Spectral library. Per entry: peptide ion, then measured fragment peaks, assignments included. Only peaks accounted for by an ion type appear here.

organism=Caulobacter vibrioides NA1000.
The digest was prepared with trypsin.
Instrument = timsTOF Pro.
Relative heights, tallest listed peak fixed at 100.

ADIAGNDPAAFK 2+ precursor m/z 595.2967
```
229.1171(2) int DI,
272.1575(5) a3,
300.1546(15) b3,
358.1353(4) int AGND,
365.2187(5) y3,
371.1944(5) b4,
400.2206(2) a5,
428.2093(2) b5,
533.3101(57) y5,
559.7728(2) y11^2,
648.3350(14) y6,
762.3784(18) y7,
802.3718(3) y8-NH3,
819.4002(87) y8,
873.4108(4) y9-NH3,
890.4385(100) y9,
1003.5202(20) y10
```
Confidence: 99%

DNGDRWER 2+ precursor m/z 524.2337
```
490.2445(1) y3,
558.2266(1) b5,
646.3429(1) y4,
744.3076(1) b6,
801.3629(4) y6-NH3,
932.4346(17) y7,
1047.4609(100) p
```
Confidence: 99%

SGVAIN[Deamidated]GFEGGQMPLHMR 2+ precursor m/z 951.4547
```
244.1290(5) b3,
306.1585(5) y2,
315.1663(18) b4,
400.2560(2) a5,
428.2531(4) b5,
443.2194(7) y3,
525.2711(2) b6-H2O,
543.2721(2) b6,
600.3043(2) b7,
636.3357(2) y5-NH3,
653.3539(22) y5,
747.3621(3) b8,
784.3894(9) y6,
876.4130(3) b9,
912.4468(3) y7,
969.4821(3) y8,
1026.4995(6) y9,
1118.5011(2) b12,
1155.5443(10) y10,
1359.6360(7) y12,
1474.6608(11) y13,
1587.7458(7) y14,
1658.7734(10) y15,
1901.9031(100) p
```
Confidence: 99%

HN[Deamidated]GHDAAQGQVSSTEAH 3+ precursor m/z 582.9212
```
310.1134(9) b3,
352.6404(39) b7^2,
356.1535(21) y3,
365.6771(11) y7^2,
420.6968(13) y8-H2O^2,
509.2141(46) b10^2,
549.7358(10) b11-H2O^2,
558.7399(54) b11^2,
562.2017(35) b5,
576.9186(18) p-H2O^3,
631.2701(61) y6,
633.2402(100) b6,
636.7694(14) b13-H2O^2,
704.2758(55) b7,
730.3345(86) y7,
804.3380(45) a8,
832.3358(92) b8,
889.3594(53) b9,
915.4185(21) y9,
1043.4734(18) y10
```
Confidence: 95%